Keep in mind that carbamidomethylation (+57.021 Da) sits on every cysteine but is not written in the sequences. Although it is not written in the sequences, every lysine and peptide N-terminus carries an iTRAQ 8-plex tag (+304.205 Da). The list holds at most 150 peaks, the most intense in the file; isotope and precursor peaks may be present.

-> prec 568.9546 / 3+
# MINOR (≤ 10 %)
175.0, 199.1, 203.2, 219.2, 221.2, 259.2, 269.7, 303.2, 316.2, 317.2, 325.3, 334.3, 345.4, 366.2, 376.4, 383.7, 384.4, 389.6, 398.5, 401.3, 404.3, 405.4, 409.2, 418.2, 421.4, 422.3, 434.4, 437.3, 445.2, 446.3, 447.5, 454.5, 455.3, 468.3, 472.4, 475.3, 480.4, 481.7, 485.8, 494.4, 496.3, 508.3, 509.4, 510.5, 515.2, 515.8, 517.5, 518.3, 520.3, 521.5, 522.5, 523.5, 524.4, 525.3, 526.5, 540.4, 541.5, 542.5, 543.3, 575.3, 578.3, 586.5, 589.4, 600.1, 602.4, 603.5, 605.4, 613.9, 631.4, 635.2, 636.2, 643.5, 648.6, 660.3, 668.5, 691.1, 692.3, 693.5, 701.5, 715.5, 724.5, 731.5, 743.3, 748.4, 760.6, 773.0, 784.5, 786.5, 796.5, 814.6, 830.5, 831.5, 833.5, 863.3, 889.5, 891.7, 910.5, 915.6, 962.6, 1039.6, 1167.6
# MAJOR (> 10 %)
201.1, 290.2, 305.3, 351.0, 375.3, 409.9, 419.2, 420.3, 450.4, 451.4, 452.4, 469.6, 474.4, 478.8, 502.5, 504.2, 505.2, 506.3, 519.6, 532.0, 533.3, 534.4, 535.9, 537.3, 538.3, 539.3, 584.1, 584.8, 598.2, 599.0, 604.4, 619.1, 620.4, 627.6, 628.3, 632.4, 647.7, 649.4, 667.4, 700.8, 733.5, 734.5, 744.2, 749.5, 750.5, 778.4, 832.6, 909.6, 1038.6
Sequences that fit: {"DLSECEESK": 0.99}
Formula: C56[13C]14H117N17[15N]2O27S | Explained intensity: 34% | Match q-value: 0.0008 | Order taken from the database: none
Interpreted peaks: 451.4 y1, 538.3 y2, 667.4 y3, 796.5 y4, 478.8 y5++, 420.3 b1, 533.3 b2, 620.4 b3, 749.5 b4, 375.3 b4++, 909.6 b5, 455.3 b5++, 1038.6 b6, 1167.6 b7, 649.4 y3-H2O, 421.4 b1 13C, 452.4 y1 13C, 534.4 b2 13C, 539.3 y2 13C, 668.5 y3 13C, 750.5 b4 13C, 910.5 b5 13C, 1039.6 b6 13C

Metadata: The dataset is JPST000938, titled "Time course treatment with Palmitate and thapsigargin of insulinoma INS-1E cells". Sample origin: Rattus rattus. Recorded for this sample: material: INS-1E insulinoma cells; strain: INS-1E. Proteins were proteolysed with trypsin. Fragmentation was carried out by CID, with LTQ Orbitrap Velos as the instrument. The fragment scans are low resolution (about ±0.5 m/z).